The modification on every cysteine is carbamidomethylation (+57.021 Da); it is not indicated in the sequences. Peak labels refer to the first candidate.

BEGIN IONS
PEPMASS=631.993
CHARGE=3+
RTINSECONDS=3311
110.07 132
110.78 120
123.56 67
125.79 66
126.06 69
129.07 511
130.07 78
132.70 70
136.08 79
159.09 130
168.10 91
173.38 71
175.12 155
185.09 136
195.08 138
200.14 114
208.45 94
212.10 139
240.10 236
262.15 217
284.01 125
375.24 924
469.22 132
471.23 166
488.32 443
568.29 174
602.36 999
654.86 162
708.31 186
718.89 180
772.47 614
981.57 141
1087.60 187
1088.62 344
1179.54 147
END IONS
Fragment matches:
110.07	H immonium
159.09	W immonium
175.12	y1
185.09	int(PS)
212.10	a2
240.10	b2
262.15	y2
375.24	y3
469.22	int(PSFH)
488.32	y4
568.29	int(PSFHV)
602.36	y5
708.31	b6
772.47	y7
1087.60	y9
1179.54	b10
Candidate: (pyro)-QQPSFHVWEGLNLISR
Confidence in the match: high
Modified residues: cyclisation to pyroglutamate on the N-terminus
Calculated mass: 1892.9533 Da
Explained intensity: 65%
Bonds covered: 10 of 15
Protein: BPI fold-containing family C protein (BPIFC, Q8NFQ6)
Protein positions: 484-499
Species: Homo sapiens
Order not fixed by the main ion series: Q1-Q2, P3-H6, W8-E9

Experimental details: Species: Homo sapiens. The digest was prepared with trypsin. Fragmentation | HCD.